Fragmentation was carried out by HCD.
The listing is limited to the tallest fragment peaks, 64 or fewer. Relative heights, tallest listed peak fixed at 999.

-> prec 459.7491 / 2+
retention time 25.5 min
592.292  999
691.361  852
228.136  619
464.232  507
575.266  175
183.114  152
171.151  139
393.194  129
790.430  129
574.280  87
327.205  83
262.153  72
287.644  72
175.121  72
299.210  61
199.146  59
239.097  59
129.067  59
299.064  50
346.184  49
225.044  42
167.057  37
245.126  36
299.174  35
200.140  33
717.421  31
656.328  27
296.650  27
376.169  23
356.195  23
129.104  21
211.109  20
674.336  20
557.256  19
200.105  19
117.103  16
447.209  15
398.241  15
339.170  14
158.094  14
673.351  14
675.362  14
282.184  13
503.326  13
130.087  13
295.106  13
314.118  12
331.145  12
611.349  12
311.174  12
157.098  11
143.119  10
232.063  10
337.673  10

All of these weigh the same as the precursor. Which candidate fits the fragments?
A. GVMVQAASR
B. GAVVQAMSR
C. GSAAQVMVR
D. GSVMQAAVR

Candidate B: GAVVQAMSR.

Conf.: secure
Ion assignments:
| m/z | ion |
|---|---|
| 175.121 | y1 +R |
| 262.153 | y2 +S |
| 393.194 | y3 +M |
| 464.232 | y4 +A |
| 592.292 | y5 +Q |
| 296.650 | y5++ |
| 691.361 | y6 +V |
| 346.184 | y6++ |
| 790.430 | y7 +V |
| 129.067 | b2 +GA |
| 228.136 | b3 +V |
| 327.205 | b4 +V |
| 158.094 | y1-NH3 |
| 245.126 | y2-NH3 |
| 376.169 | y3-NH3 |
| 447.209 | y4-NH3 |
| 574.280 | y5-H2O |
| 575.266 | y5-NH3 |
| 287.644 | y5-H2O++ |
| 673.351 | y6-H2O |
| 674.336 | y6-NH3 |
| 337.673 | y6-NH3++ |
| 200.140 | a3 |
| 299.210 | a4 |
| 171.151 | internal VV-CO |
| 199.146 | internal VV |
| 200.105 | internal QA |
| 299.174 | internal VQA |
| 331.145 | internal QAM |
| 398.241 | internal AVVQ |